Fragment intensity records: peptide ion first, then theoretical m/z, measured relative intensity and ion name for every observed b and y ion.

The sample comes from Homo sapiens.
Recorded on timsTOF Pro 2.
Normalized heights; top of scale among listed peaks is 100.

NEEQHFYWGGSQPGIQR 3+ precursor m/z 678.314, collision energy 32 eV
m/z 285.672, Int. 11 [y5^2]
m/z 303.178, Int. 12 [y2]
m/z 373.135, Int. 4 [b3]
m/z 416.262, Int. 5 [y3]
m/z 473.283, Int. 29 [y4]
m/z 501.194, Int. 7 [b4]
m/z 543.278, Int. 4 [y10^2]
m/z 570.336, Int. 100 [y5]
m/z 596.246, Int. 16 [b9^2]
m/z 624.757, Int. 37 [b10^2]
m/z 624.810, Int. 9 [y11^2]
m/z 638.253, Int. 2 [b5]
m/z 698.394, Int. 12 [y6]
m/z 732.302, Int. 2 [b12^2]
m/z 766.873, Int. 16 [y13^2]
m/z 785.321, Int. 16 [b6]
m/z 785.426, Int. 5 [y7]
m/z 830.903, Int. 5 [y14^2]
m/z 842.448, Int. 12 [y8]
m/z 899.469, Int. 14 [y9]
m/z 948.385, Int. 13 [b7]
m/z 959.945, Int. 14 [y16^2]
m/z 1085.549, Int. 5 [y10]
m/z 1134.464, Int. 9 [b8]
m/z 1191.485, Int. 4 [b9]
m/z 1248.507, Int. 9 [b10]
m/z 1248.612, Int. 11 [y11]
m/z 1335.539, Int. 6 [b11]
m/z 1395.680, Int. 4 [y12]
m/z 1463.597, Int. 7 [b12]

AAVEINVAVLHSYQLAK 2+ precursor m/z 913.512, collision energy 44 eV
m/z 242.150, Int. 40 [b3]
m/z 331.234, Int. 57 [y3]
m/z 371.193, Int. 76 [b4]
m/z 484.277, Int. 81 [b5]
m/z 598.320, Int. 100 [b6]
m/z 622.356, Int. 41 [y5]
m/z 697.388, Int. 13 [b7]
m/z 709.388, Int. 20 [y6]
m/z 768.425, Int. 9 [b8]
m/z 846.447, Int. 41 [y7]
m/z 959.531, Int. 11 [y8]
m/z 1058.599, Int. 43 [y9]
m/z 1117.636, Int. 9 [b11]
m/z 1129.636, Int. 10 [y10]
m/z 1228.705, Int. 42 [y11]
m/z 1342.748, Int. 33 [y12]
m/z 1455.832, Int. 28 [y13]
m/z 1495.790, Int. 23 [b14]
m/z 1584.874, Int. 31 [y14]
m/z 1608.874, Int. 20 [b15]

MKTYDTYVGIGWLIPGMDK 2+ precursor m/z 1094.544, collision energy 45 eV
m/z 450.202, Int. 13 [y4]
m/z 524.254, Int. 11 [b4]
m/z 547.254, Int. 100 [y5]
m/z 639.281, Int. 46 [b5]
m/z 660.339, Int. 39 [y6]
m/z 1002.460, Int. 46 [b8]
m/z 1016.523, Int. 24 [y9]
m/z 1129.607, Int. 23 [y10]
m/z 1172.566, Int. 22 [b10]
m/z 1186.629, Int. 72 [y11]
m/z 1415.666, Int. 28 [b12]
m/z 1528.750, Int. 40 [b13]
m/z 1641.834, Int. 14 [b14]